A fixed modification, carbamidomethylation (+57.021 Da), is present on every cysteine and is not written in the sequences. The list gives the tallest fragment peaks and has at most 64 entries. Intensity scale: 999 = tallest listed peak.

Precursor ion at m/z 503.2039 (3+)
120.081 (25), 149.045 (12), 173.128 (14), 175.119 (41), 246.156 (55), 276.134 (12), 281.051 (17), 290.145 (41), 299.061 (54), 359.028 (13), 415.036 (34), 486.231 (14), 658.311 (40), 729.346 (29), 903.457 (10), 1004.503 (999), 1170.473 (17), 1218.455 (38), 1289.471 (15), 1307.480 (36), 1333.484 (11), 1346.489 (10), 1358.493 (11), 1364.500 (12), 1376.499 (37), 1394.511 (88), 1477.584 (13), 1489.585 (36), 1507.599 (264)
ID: LSSQEAASSFGDDR plus a calcium ion in place of two protons (+37.947 Da), site not determined
Estimated confidence: weak
Precursor neutral mass: 1506.590 Da
Assignments: 1507.599 = p; 1394.511 = y13; 175.119 = y1; 290.145 = y2; 1218.455 = b12; 1376.499 = y13-H2O; 1307.480 = y12; 120.081 = Imm-F; 1289.471 = y12-H2O; 173.128 = a2; 1333.484 = b13

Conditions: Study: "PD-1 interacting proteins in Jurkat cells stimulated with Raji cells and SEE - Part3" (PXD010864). In terms of species, the sample is from Homo sapiens. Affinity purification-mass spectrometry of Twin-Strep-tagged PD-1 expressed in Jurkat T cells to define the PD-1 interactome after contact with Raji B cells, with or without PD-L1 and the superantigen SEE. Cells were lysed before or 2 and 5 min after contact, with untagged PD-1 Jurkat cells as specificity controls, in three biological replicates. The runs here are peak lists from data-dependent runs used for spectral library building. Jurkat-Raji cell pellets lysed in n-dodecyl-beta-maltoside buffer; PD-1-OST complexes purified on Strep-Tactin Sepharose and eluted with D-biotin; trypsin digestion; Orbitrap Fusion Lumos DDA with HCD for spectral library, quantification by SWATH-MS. Experimental condition: strain: Jurkat T cells with Raji B cells; material: cell lysate; extract: Strep-Tactin affinity purification of PD-1 complexes. Digestion was done with trypsin. Acquisition instrument: Orbitrap Fusion Lumos. Fragment peaks have been charge-reduced to 1+ wherever their charge could be determined.